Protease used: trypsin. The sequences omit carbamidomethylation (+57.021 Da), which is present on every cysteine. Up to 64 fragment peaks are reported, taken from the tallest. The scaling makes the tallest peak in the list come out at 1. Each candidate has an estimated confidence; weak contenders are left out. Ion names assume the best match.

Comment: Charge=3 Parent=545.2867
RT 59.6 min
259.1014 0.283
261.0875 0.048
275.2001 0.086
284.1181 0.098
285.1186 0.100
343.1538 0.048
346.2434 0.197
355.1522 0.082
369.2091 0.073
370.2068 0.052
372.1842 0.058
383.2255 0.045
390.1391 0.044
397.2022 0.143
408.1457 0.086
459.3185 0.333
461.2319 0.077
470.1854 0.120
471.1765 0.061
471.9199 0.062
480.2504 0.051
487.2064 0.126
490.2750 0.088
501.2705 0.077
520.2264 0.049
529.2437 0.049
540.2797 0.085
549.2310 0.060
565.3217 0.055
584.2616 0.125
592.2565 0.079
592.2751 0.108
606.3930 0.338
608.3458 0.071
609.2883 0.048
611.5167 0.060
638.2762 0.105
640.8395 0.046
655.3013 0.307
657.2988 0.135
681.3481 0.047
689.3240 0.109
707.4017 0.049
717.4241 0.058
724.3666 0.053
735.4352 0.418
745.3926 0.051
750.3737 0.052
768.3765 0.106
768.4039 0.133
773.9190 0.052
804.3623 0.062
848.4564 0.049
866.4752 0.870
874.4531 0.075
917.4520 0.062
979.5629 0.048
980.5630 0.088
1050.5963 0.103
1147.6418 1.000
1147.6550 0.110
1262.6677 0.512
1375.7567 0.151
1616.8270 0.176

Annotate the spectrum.
346.2434: y3+ +AKK; 459.3185: y4+ +I; 606.3930: y5+ +F; 735.4352: y6+ +E; 866.4752: y7+ +M; 979.5629: y8+ +I; 490.2750: y8++; 1050.5963: y9+ +A; 1147.6550: y10+ +P; 1262.6677: y11+ +D; 1375.7567: y12+ +I; 745.3926: y13++ +N; 773.9190: y14++ +G; 259.1014: b3+ +SGN; 372.1842: b4+ +I; 487.2064: b5+ +D; 584.2616: b6+ +P; 655.3013: b7+ +A; 768.3765: b8+ +I; 717.4241: y6-H2O+; 848.4564: y7-H2O+; 565.3217: y10-H2O++; 355.1522: b4-NH3+; 470.1854: b5-NH3+; 638.2762: b7-NH3+; 750.3737: b8-H2O+; 261.0875: internal ME; 397.2022: internal IDPA; 689.3240: internal PAIMEF

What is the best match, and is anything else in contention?
1. SGNIDPAIMEFIAKK	very high, 99%

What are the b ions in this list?
b3, b4, b5, b6, b7 and b8.

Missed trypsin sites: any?
Missed sites: 1, after K14.